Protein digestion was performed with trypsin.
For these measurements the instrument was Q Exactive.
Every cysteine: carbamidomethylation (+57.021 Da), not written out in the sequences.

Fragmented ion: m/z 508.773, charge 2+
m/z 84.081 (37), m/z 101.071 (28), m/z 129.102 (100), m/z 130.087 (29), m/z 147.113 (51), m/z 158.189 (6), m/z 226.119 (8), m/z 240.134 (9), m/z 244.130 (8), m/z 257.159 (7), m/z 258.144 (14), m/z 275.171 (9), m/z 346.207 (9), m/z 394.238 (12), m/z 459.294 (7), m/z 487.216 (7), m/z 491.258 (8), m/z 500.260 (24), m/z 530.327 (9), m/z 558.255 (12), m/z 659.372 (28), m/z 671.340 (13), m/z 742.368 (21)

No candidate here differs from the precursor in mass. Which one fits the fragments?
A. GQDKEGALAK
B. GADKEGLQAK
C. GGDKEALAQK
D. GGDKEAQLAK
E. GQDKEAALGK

C = GGDKEALAQK. A count of matched b and y ions gives 3 for A, 5 for B, 11 for C, 7 for D and 3 for E.

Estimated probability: 99%
Ion assignments: {"129.102": "y1-H2O", "147.113": "y1", "84.081": "imm K-NH3", "130.087": "y1-NH3", "101.071": "imm Q", "659.372": "y6", "500.260": "prec-NH3^2", "742.368": "b8", "258.144": "y2-NH3", "671.340": "b7", "558.255": "b6", "394.238": "y7^2", "275.171": "y2", "346.207": "y3", "530.327": "y5", "244.130": "int(DK)", "257.159": "y5-NH3^2", "487.216": "b5", "459.294": "y4"}